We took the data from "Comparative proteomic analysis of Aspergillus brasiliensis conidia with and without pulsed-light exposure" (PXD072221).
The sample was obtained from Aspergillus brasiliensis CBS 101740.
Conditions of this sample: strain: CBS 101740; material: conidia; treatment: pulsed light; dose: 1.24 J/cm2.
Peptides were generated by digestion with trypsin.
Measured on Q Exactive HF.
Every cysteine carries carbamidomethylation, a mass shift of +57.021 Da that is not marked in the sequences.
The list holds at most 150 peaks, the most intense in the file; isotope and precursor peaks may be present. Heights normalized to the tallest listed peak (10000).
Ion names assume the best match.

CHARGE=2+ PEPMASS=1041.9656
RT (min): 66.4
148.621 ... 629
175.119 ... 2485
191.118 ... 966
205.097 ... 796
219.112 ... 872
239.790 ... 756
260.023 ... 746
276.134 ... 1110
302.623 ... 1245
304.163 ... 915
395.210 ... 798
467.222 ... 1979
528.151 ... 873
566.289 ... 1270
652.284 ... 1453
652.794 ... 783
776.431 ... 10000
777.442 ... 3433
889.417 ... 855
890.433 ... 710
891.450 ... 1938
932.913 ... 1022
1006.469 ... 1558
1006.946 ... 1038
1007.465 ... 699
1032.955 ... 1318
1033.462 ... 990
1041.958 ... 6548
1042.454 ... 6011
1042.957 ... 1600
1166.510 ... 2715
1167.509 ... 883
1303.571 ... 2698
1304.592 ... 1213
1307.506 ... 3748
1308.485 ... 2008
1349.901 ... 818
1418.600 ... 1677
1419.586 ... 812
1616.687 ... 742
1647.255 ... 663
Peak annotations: 175.12: y1 +R, 304.16: y2 +E, 467.22: y3 +Y, 566.29: y4 +V, 776.43: y6 +PI, 891.45: y7 +D, 1006.47: y8 +D, 1166.51: y9 +C, 1303.57: y10 +H, 652.28: y10++, 1418.60: y11 +D, 932.91: y15++, 219.11: b2 +AF, 276.13: b3 +G, 1307.51: b11, 1616.69: b14 +PIV, 191.12: a2, 1032.96: prec-H2O++, 1041.96: prec++, 205.10: internal FG, 528.15: internal DHCD, 1007.47: y8 iso1, 1033.46: prec-H2O++ iso1, 1042.45: prec++ iso1, 1042.96: prec++ iso2, 1167.51: y9 iso1
Match: AFGFELDHCDDPIVYER
Confidence: 99%
Lower-ranked matches: nothing close
Molecular formula: C93H131N23O30S
Monoisotopic mass: 2081.9153 Da
Mass error: +0.7 ppm
Intensity explained: 78%
Backbone bonds with an ion: 12 of 16
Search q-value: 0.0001
Species: Aspergillus brasiliensis
Measured neutral mass: 2081.917 Da